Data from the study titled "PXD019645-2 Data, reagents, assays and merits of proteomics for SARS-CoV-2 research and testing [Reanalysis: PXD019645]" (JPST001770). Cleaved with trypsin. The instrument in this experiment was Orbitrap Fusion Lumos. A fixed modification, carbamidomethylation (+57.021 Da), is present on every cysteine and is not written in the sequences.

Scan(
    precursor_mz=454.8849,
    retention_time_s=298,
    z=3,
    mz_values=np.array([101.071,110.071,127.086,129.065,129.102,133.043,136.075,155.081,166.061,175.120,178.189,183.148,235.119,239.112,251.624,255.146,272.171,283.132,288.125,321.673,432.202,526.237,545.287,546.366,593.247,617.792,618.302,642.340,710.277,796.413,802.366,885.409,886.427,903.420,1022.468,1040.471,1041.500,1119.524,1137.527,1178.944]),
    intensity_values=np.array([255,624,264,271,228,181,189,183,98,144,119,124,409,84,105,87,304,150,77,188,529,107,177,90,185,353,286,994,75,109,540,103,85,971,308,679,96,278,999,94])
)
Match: AGPPHTCPLCPR (firm)
Backbone bonds with an ion: 10 of 11 | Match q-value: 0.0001 | Measured neutral mass: 1361.633 Da
Peak labels:
1137.527 y9
642.340 y5
903.420 y7
1040.471 y8
110.071 immonium H
802.366 y6
432.202 y3
235.119 internal PH
617.792 y10^2+
1022.468 y8-H2O
272.171 y2
1119.524 y9-H2O
129.065 b2
127.086 internal GP-CO
101.071 a2
321.673 y5^2+
593.247 internal PPHTC
155.081 internal GP
133.043 immonium C(cam)
545.287 y4
175.120 y1
885.409 y7-H2O
255.146 y2-NH3
239.112 internal HT